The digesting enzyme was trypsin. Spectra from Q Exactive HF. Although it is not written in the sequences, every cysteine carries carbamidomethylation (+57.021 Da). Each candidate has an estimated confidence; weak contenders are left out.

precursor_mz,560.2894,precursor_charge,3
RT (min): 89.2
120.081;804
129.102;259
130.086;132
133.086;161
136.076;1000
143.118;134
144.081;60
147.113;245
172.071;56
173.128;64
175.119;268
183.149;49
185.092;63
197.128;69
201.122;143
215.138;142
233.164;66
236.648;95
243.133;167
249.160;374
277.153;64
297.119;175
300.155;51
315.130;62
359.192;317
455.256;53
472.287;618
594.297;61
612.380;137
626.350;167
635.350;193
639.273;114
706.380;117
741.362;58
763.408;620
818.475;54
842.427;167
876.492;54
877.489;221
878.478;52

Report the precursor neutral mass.
It is 1677.846 Da, since (m/z − 1.00728) × 3 gives that value.

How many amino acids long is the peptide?
The peptide is 17 residues long.

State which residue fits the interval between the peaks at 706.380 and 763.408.
Observed difference: 57.028. Matching residue: glycine (G). Residue mass: 57.021.

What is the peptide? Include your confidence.
EANLGGGGFLGAYPTVR (prob. 0.99)

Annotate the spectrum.
120.081 = imm. F, 136.076 = imm. Y, 172.071 = internal GGG, 173.128 = internal TV-28, 175.119 = y1, 201.122 = internal TV, 236.648 = y4^2+, 297.119 = b3-18, 315.130 = b3, 455.256 = y4-17, 472.287 = y4, 635.350 = y5, 639.273 = b8-17, 706.380 = y6, 763.408 = y7, 876.492 = y8

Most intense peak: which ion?
m/z 136.076 is due to imm. Y, that is, the immonium ion of tyrosine.

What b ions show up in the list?
b3.

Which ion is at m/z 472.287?
The peak at m/z 472.287 comes from y4, that is, the last 4 residues (PTVR), charge 1+.